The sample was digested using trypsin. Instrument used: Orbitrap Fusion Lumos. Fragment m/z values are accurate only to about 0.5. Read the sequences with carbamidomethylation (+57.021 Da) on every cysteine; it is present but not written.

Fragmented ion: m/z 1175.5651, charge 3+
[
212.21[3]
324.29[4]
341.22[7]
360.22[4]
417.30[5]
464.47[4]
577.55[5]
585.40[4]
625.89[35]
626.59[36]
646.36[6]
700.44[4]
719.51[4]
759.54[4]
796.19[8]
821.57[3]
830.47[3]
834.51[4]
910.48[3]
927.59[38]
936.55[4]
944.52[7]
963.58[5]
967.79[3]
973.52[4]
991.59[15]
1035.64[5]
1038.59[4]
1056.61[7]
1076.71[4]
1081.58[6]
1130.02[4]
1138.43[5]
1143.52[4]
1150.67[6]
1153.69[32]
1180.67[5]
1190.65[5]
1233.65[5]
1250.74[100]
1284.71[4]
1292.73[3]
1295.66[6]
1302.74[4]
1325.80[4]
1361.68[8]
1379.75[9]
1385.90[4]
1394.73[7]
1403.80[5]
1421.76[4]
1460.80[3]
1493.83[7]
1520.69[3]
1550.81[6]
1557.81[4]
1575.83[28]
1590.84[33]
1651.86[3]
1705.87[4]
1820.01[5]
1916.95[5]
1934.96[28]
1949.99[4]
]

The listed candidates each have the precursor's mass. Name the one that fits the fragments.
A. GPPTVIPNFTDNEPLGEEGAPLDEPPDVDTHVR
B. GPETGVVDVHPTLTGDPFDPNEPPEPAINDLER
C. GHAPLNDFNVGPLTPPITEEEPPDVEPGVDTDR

Answer: B
How many b and y ions match? 2 for A, 28 for B and 3 for C.

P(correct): 0.99
Fragment assignments: {"y(3)": 417.30, "y(5)": 646.36, "y(6)": 759.54, "y(7)": 830.47, "y(8)": 927.59, "y(8)²⁺": 464.47, "y(9)": 1056.61, "y(10)": 1153.69, "y(10)²⁺": 577.55, "y(11)": 1250.74, "y(11)²⁺": 625.89, "y(12)": 1379.75, "y(13)": 1493.83, "y(14)": 1590.84, "y(14)²⁺": 796.19, "y(15)": 1705.87, "y(17)": 1949.99, "b(10)": 991.59, "b(13)": 1302.74, "b(14)": 1403.80, "b(15)": 1460.80, "b(16)": 1575.83, "b(18)": 1820.01, "b(19)": 1934.96, "y(9)-H2O": 1038.59, "y(11)-NH3": 1233.65, "y(12)-H2O": 1361.68, "b(10)-H2O": 973.52, "b(13)-H2O": 1284.71, "b(16)-H2O": 1557.81, "b(19)-H2O": 1916.95, "a(10)": 963.58}